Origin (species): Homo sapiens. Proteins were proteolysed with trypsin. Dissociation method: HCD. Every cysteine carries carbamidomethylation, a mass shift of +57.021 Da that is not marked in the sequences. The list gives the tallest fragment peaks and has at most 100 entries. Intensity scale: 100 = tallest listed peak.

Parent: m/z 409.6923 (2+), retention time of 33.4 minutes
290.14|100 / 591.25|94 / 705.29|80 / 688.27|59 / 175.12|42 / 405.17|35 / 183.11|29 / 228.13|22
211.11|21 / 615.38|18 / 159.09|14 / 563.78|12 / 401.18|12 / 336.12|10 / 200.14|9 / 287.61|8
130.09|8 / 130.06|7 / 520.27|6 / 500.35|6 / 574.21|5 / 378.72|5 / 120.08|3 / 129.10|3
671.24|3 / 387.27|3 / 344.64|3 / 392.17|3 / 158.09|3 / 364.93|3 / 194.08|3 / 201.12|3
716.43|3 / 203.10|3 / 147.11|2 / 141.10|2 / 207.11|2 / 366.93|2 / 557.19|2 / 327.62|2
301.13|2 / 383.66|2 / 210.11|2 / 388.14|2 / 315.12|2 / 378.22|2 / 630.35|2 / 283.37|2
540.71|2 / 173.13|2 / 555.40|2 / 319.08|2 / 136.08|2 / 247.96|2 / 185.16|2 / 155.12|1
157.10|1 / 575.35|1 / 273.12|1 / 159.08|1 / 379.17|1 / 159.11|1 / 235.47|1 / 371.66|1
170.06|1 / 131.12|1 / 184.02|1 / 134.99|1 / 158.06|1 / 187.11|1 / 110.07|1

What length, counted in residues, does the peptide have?
6 residues long.

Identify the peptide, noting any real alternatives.
LNWDDR
Estimated confidence: firm, 99%

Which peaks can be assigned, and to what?
* 290.14 = y2
* 591.25 = y4
* 705.29 = y5
* 688.27 = y5-NH3
* 175.12 = y1
* 405.17 = y3
* 228.13 = b2
* 211.11 = b2-NH3
* 159.09 = Imm-W
* 401.18 = prec-NH3++
* 200.14 = a2
* 287.61 = y4-NH3++
* 344.64 = y5-NH3++
* 158.09 = y1-NH3
* 301.13 = internal-NW
* 388.14 = y3-NH3
* 273.12 = y2-NH3

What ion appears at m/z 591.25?
m/z 591.25 represents y4, namely the last 4 residues (WDDR), charge 1+.

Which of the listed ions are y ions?
y1, y2, y3, y4 and y5.

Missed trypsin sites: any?
Zero missed sites.

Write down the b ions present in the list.
b2.